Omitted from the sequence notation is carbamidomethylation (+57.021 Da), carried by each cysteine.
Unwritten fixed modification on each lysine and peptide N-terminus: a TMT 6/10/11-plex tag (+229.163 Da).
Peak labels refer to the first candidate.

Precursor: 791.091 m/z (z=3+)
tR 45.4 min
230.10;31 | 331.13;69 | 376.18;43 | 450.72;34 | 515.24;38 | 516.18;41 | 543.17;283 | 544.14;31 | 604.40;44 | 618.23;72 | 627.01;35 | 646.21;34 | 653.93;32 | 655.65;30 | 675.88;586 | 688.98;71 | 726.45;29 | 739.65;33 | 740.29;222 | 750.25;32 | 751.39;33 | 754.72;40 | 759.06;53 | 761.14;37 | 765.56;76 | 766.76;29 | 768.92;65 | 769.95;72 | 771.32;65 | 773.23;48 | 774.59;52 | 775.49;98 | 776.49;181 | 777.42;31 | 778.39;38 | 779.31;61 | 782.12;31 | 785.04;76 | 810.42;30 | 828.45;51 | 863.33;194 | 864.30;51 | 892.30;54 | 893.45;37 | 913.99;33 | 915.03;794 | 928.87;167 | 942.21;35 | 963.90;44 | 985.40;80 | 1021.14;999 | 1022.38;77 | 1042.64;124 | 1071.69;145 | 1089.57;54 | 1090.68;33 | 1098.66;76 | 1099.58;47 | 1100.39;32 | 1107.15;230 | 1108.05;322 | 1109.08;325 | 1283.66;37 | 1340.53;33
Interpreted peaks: 646.21 y5, 892.30 y7 +VF, 1283.66 y10 +FDE, 1340.53 y11 +G, 915.03 y13++ +KM, 1021.14 y15++ +PD, 331.13 b1 +T, 543.17 b3 +PD, 450.72 b4++ +K, 675.88 b8++, 740.29 b9++ +E, 863.33 b11++ +VF, 928.87 b12++ +M, 985.40 b13++ +I, 1042.64 b14++ +N, 775.49 y6-H2O, 776.49 y6-NH3, 1071.69 b6-NH3, 544.14 b3 iso1, 777.42 y6-NH3 iso1, 893.45 y7 iso1
Interpretation: TPDKMGFDEVFMINLR
Confidence in the match: 99%
Modified residues: only the fixed ones | Formula: C101[13C]8H173N23[15N]2O29S2 | Share of listed intensity explained: 61% | Bonds covered: 11 of 15 | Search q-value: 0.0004 | Protein: Procollagen galactosyltransferase 1 (COLGALT1, Q8NBJ5) | Taxon: Homo sapiens | Observed mass: 2370.251 Da | Stretches of unproven order: P2-D3, F7-D8, V10-F11, L15-R16

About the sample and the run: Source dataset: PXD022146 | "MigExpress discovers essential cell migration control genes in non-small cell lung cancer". In terms of species, the sample is from Homo sapiens. Urea lysis, in-solution tryptic digestion, SepPAK cleanup, TMT10plex labelling, trimodal mixed-mode fractionation into 32 fractions; DDA multi-notch MS3 on Orbitrap Fusion Lumos, 1 h gradient per fraction. Experimental condition: material: cultured cells (cell lysate); medium: RPMI with 10% FBS. Enzyme used for proteolysis: trypsin. Run on Orbitrap Fusion Lumos, fragmented with CID. The fragment scans are low resolution (about ±0.5 m/z).